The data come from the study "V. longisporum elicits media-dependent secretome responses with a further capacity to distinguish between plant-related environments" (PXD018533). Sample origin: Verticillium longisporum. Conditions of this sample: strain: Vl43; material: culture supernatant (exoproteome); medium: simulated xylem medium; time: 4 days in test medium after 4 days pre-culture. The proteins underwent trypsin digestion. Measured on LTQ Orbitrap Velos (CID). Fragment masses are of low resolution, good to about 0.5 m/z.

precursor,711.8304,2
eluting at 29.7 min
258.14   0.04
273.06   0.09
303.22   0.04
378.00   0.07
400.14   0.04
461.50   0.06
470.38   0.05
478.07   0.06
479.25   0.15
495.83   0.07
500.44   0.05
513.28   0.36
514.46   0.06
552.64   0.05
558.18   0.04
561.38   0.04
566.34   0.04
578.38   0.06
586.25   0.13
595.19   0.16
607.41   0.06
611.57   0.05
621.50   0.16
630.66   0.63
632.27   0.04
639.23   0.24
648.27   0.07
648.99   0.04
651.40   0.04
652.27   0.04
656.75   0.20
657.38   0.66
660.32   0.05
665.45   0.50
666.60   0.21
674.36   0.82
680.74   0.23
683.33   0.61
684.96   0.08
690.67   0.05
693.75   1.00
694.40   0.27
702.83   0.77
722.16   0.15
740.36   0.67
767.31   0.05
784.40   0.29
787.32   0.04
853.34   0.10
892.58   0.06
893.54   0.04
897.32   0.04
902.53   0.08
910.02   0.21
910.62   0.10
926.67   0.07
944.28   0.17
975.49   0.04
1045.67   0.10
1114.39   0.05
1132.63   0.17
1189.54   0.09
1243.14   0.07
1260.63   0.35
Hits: {"TPSNLGLTC[+57.0215]TSGASG": "very high, 99%"}
Modifications: carbamidomethylation on C9 | Elemental formula: C56H95N17O24S | Backbone bonds with an ion: 10 of 14 | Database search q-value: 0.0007 | Precursor neutral mass: 1421.646 Da | Termini: one end was not made by the enzyme
Peak labels: {"258.14": "a(3)", "273.06": "y(4)-H2O", "378.00": "y(5)", "400.14": "b(4)", "479.25": "y(6)", "513.28": "b(5)", "514.46": "b(5) 13C", "639.23": "y(7)", "665.45": "b(7)-H2O", "666.60": "b(7)-H2O 13C", "683.33": "b(7)", "702.83": "precursor-H2O++", "722.16": "y(8)-H2O", "740.36": "y(8)", "767.31": "b(8)-NH3", "784.40": "b(8)", "853.34": "y(9)", "910.62": "y(10)", "944.28": "b(9)", "1045.67": "b(10)", "1114.39": "b(11)-H2O", "1132.63": "b(11)", "1189.54": "b(12)", "1260.63": "b(13)"}